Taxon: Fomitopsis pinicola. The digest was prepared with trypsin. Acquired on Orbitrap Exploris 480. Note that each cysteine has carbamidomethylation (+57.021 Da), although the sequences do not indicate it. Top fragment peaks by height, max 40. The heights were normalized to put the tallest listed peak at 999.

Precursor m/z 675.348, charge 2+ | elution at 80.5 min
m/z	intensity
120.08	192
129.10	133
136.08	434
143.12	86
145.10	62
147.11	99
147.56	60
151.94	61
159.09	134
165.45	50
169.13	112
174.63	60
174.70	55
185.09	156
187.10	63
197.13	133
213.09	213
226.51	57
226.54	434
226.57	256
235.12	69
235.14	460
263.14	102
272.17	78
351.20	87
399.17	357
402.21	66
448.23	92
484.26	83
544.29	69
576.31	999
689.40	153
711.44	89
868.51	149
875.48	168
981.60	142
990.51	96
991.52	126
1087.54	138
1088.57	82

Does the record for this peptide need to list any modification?
The answer is no.

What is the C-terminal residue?
That is lysine (K).

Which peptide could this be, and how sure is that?
- YVPDWLPGAGFK	99%

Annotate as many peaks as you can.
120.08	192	immonium F
129.10	133	y(1)-H2O+
136.08	434	immonium Y
143.12	86	n/a
145.10	62	n/a
147.11	99	y(1)+
147.56	60	n/a
151.94	61	n/a
159.09	134	immonium W
165.45	50	n/a
169.13	112	internal-VP-CO
174.63	60	n/a
174.70	55	n/a
185.09	156	internal-PD-CO
187.10	63	n/a
197.13	133	internal-VP
213.09	213	internal-PD
226.51	57	n/a
226.54	434	n/a
226.57	256	n/a
235.12	69	n/a
235.14	460	a(2)+
263.14	102	b(2)+
272.17	78	n/a
351.20	87	y(3)+
399.17	357	internal-PDW
402.21	66	n/a
448.23	92	n/a
484.26	83	n/a
544.29	69	y(10)++
576.31	999	y(6)+
689.40	153	y(7)+
711.44	89	n/a
868.51	149	n/a
875.48	168	y(8)+
981.60	142	n/a
990.51	96	y(9)+
991.52	126	n/a
1087.54	138	y(10)+
1088.57	82	n/a

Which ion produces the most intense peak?
The ion observed at m/z 576.31 is y(6)+. It represents the last 6 residues (PGAGFK), charge 1+.

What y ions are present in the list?
y1, y3, y6, y7, y8, y9 and y10.